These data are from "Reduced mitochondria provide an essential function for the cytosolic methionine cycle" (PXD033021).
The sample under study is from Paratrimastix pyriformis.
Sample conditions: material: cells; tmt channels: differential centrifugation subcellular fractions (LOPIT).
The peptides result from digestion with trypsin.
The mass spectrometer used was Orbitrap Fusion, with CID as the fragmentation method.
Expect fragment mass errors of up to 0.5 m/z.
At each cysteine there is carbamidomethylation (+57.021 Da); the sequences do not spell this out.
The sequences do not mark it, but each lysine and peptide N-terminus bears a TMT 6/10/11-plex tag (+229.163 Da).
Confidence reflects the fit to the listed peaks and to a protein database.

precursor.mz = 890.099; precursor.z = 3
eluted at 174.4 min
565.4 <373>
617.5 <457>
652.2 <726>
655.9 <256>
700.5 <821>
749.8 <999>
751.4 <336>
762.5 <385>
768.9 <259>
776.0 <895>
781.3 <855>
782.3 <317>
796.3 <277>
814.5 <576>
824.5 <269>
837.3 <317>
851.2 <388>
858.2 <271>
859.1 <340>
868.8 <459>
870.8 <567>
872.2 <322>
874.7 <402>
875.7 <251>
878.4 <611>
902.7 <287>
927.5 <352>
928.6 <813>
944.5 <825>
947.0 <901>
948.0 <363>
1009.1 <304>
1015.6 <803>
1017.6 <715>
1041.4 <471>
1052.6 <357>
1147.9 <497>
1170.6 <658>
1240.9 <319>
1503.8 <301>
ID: LFQYFSPSEAVQ(deam)FIESCETR
Match confidence: 90%
PTMs: deamidation on Q12; Monoisotopic mass: 2667.2730 Da; Cleavages seen: 8 of 19; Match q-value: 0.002; Taxon: Paratrimastix pyriformis; Precursor neutral mass: 2667.275 Da; Residues whose order the peaks leave open: L1-F5, P7-A10, F13-I14, C17-R20
Ion assignments:
m/z 565.4: y4
m/z 652.2: y5
m/z 655.9: b9-H2O++
m/z 700.5: b10++
m/z 749.8: b11++
m/z 781.3: y6
m/z 782.3: y6 isotope
m/z 814.5: b12++
m/z 870.8: y15++
m/z 928.6: b5
m/z 944.5: y16++ or b14++
m/z 1009.1: b15++
m/z 1015.6: b6
m/z 1041.4: y8
m/z 1052.6: b16++
m/z 1170.6: y9